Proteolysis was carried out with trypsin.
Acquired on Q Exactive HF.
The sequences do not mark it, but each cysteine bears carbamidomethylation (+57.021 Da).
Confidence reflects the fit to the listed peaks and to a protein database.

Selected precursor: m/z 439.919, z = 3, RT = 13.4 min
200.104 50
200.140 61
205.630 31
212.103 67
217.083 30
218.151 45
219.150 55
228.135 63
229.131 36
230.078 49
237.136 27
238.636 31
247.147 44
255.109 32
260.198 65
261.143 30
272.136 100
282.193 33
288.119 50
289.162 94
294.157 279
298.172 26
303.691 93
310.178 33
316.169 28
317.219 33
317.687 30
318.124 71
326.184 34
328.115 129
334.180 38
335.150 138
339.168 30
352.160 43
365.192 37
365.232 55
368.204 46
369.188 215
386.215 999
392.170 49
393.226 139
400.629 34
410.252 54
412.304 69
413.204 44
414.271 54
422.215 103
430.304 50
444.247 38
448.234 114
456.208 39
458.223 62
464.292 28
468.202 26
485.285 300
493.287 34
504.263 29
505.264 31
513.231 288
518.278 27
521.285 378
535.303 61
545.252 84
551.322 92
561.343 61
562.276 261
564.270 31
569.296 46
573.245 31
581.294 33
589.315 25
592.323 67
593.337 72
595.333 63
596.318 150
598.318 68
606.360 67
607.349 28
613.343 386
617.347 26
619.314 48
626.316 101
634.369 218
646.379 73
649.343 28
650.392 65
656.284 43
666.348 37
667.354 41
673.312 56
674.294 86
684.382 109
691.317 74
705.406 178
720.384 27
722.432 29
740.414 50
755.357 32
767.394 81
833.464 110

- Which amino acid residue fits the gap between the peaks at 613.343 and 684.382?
  The difference is 71.039, which corresponds to alanine (A), residue mass 71.037.

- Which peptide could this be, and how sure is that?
  VGHVQIAQVPNR
Posterior probability: 99%

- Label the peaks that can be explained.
  m/z 289.16: y2
m/z 386.22: y3
m/z 485.29: y4
m/z 613.34: y5
m/z 684.38: y6
m/z 294.16: b3
m/z 393.23: b4
m/z 521.29: b5
m/z 261.14: b5^2+
m/z 634.37: b6
m/z 317.69: b6^2+
m/z 705.41: b7
m/z 833.46: b8
m/z 272.14: y2-NH3
m/z 368.20: y3-H2O
m/z 369.19: y3-NH3
m/z 596.32: y5-NH3
m/z 667.35: y6-NH3
m/z 334.18: y6-NH3^2+
m/z 504.26: b5-NH3
m/z 617.35: b6-NH3
m/z 365.23: a4
m/z 493.29: a5
m/z 200.10: AQ internal
m/z 200.14: VQ-CO internal
m/z 212.10: PN internal
m/z 228.14: VQ internal
m/z 237.14: HV internal
m/z 365.19: HVQ internal
m/z 422.22: GHVQ internal

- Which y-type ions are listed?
  y2, y3, y4, y5 and y6.

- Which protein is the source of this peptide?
  Putative hydroxypyruvate isomerase (LOC113520364, A0A6J1WYK7), residues 214 to 225.

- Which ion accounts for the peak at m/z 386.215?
  Peak m/z 386.215 -> y3: the last 3 residues (PNR), charge 1+.